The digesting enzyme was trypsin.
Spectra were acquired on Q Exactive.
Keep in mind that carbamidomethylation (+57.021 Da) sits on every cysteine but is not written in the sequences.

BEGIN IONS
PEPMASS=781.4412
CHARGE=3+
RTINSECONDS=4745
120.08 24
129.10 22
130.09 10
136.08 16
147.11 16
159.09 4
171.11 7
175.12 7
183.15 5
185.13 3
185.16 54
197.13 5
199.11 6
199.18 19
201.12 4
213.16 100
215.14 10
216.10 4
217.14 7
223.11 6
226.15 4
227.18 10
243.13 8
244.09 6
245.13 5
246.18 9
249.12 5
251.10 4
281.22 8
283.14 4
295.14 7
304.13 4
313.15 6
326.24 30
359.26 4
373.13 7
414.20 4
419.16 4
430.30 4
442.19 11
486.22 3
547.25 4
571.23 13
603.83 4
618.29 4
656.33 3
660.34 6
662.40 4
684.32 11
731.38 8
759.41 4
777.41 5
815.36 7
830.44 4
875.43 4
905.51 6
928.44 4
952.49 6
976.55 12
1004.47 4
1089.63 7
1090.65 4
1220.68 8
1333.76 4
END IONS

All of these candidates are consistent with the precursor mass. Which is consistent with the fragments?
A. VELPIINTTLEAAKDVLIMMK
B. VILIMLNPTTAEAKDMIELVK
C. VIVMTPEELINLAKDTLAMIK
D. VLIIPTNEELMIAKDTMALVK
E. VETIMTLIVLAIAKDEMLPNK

D fits best. Matches (b and y ions) = 1 for A, 7 for B, 3 for C, 14 for D and 2 for E.

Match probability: 0.99
Ions assigned: 129.10 = y1-H2O, 130.09 = y1-NH3, 147.11 = y1, 171.11 = int. PT-CO, 185.13 = int. IA, 185.16 = a2, 199.11 = int. PT, 199.18 = int. LI-CO, 213.16 = b2, 215.14 = int. EL-CO, 216.10 = int. TN, 217.14 = int. LM-CO, 227.18 = int. LI, 243.13 = int. EL, 244.09 = int. NE, 245.13 = int. LM, 246.18 = y2, 295.14 = int. PTN-H2O, 304.13 = int. TMA, 313.15 = int. PTN, 326.24 = b3, 359.26 = y3, 373.13 = int. NEE, 419.16 = int. DTMA, 430.30 = y4, 442.19 = int. PTNE, 486.22 = int. NEEL, 571.23 = int. PTNEE, 662.40 = y6, 684.32 = int. PTNEEL, 759.41 = y7-H2O, 777.41 = y7, 905.51 = y8, 952.49 = y17++, 976.55 = y9, 1089.63 = y10, 1220.68 = y11, 1333.76 = y12